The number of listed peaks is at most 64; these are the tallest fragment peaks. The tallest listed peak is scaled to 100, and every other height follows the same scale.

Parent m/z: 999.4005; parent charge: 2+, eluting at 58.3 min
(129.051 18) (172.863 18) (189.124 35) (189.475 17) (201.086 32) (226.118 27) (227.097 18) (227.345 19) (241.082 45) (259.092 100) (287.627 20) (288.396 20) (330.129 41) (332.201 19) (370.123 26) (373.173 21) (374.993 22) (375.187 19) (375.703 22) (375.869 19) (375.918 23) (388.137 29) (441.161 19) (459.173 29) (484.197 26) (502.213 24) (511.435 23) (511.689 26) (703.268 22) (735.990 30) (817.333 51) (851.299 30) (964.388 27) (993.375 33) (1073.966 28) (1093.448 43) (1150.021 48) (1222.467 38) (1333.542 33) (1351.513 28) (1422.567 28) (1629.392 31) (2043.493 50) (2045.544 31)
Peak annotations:
| m/z | ion |
|---|---|
| 189.124 | y2 |
| 373.173 | b4 |
| 502.213 | b5 |
| 817.333 | b8 |
| 964.388 | b9 |
| 1093.448 | b10 |
| 1222.467 | b11 |
| 1351.513 | b12 |
| 1422.567 | b13 |
| 226.118 | b3-H2O |
| 484.197 | b5-H2O |
| 330.129 | AEE internal |
| 370.123 | EEE-H2O internal |
| 388.137 | EEE internal |
| 459.173 | AEEE internal |
Peptide call: ATAEEEGEFEEEAEEEVA
Chance of being right: 99%
Elemental formula: C82H120N18O40 | Theoretical neutral mass: 1996.7909 Da | Error: -2.2 ppm | Explained intensity: 36% | Protein: Tubulin beta-4B chain (TUBB4B, P68371) | Location: 428-445 | Species: Homo sapiens | Order not fixed by the main ion series: A1-E4, E6-E8, V17-A18

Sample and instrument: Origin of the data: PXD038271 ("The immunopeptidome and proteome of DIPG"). This one is from Homo sapiens. Cell pellets lysed in IGEPAL buffer; serial immunoaffinity capture (BB7.2 then W6/32); acid elution, 5 kDa filter, C18 desalting, iRT spike; nanoLC-MS/MS on Q Exactive Plus, DDA, HCD. Experimental condition: strain: SU-DIPG38; material: cultured cells; health: diffuse intrinsic pontine glioma; medium: tumor stem medium; extract: HLA-A2 peptide pull-down (BB7.2); method: Q Exactive Plus, nanoLC-MS/MS DDA. The experiment did not involve protease digestion of the sample.